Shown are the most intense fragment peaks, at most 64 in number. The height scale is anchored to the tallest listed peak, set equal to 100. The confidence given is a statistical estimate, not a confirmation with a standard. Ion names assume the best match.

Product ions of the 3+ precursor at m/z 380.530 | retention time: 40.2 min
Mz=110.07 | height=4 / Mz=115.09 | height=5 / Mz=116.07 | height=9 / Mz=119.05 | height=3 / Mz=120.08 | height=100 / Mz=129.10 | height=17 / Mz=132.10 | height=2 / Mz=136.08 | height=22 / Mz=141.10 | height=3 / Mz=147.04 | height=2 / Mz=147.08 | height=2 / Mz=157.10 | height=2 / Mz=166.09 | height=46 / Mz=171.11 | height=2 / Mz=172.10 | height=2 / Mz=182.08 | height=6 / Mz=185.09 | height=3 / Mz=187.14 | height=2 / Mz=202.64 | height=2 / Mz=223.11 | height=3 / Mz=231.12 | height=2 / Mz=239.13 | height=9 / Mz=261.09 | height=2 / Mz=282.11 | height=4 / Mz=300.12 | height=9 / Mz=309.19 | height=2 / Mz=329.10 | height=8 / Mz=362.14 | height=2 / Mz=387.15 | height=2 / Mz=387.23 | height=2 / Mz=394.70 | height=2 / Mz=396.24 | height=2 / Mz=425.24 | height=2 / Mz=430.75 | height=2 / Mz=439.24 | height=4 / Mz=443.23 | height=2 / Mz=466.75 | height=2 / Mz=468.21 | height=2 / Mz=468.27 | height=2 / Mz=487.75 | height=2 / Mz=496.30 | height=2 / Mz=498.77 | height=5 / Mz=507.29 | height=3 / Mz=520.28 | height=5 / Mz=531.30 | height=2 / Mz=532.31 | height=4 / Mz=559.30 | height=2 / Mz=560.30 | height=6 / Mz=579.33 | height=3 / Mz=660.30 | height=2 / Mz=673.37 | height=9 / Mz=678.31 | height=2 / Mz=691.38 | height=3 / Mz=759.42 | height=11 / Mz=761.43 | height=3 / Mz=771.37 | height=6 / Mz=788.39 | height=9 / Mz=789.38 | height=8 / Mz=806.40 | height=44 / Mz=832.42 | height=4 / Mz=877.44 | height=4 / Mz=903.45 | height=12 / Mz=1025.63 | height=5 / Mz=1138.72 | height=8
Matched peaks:
166.09,y1
129.10,b2^2
507.29,b4
691.38,b6
806.40,b7
903.45,b8
487.75,b9^2
673.37,b6-H2O
788.39,b7-H2O
789.38,b7-NH3
394.70,b7-H2O^2
443.23,b8-H2O^2
157.10,int SP-CO
185.09,int SP
282.11,int PSD-H2O
300.12,int PSD
387.15,int SPSD
468.21,int PSDPA
120.08,immonium F
136.08,immonium Y
Plausible peptides:
* KKYSPSDPAF | secure
PTMs: none
Formula: C53H78N12O16
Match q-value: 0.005
Protein match: Rab11 family-interacting protein 1 (RAB11FIP1, Q6WKZ4)
Location: 1211-1220
Organism: Homo sapiens
Order not shown by the fragments: Y3-S4, P5-S6

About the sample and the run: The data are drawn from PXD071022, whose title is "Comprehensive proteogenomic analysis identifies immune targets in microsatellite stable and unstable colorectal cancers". Sample source (organism): Homo sapiens. Conditions of this sample: material: primary tumor tissue (colon); clinical group: colorectal adenocarcinoma; extract: HLA class I peptides (W6/32 immunoprecipitation). Proteolytic digestion was not part of the sample preparation. Measurements were performed with Orbitrap Ascend as the instrument.